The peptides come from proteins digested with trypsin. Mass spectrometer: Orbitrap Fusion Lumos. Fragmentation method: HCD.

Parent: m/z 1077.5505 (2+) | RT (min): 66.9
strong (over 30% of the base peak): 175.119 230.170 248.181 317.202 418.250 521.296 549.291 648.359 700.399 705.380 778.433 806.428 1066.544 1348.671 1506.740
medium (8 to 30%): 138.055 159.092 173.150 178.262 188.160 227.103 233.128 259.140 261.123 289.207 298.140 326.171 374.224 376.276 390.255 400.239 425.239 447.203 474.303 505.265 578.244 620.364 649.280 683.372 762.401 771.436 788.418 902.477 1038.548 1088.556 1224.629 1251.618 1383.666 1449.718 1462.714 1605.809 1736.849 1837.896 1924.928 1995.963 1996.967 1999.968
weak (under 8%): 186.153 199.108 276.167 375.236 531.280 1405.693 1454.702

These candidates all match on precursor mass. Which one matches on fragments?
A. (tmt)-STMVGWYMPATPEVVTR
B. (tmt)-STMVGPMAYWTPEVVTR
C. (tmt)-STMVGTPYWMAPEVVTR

C. The matched b and y ions number 16 for A, 16 for B and 24 for C.

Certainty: very high
Peaks accounted for: 159.092 is immonium W, 175.119 is y1, 199.108 is int. TP, 227.103 is int. PE, 230.170 is cleaved tag, 233.128 is int. PY-CO, 259.140 is y2-NH3, 261.123 is int. PY, 276.167 is y2, 289.207 is a1, 298.140 is int. APE, 317.202 is b1, 326.171 is int. PEV, 375.236 is y3, 390.255 is a2, 400.239 is b2-H2O, 418.250 is b2, 425.239 is int. PEVV, 447.203 is int. PYW, 474.303 is y4, 521.296 is a3, 531.280 is b3-H2O, 549.291 is b3, 578.244 is int. PYWM, 620.364 is a4, 648.359 is b4, 649.280 is int. PYWMA, 683.372 is y6-NH3, 700.399 is y6, 705.380 is b5, 771.436 is y7, 778.433 is a6, 788.418 is b6-H2O, 806.428 is b6, 902.477 is y8, 1038.548 is a8, 1066.544 is b8, 1088.556 is y9, 1251.618 is y10, 1348.671 is y11, 1383.666 is b10, 1449.718 is y12, 1454.702 is b11, 1506.740 is y13, 1605.809 is y14, 1736.849 is y15, 1837.896 is y16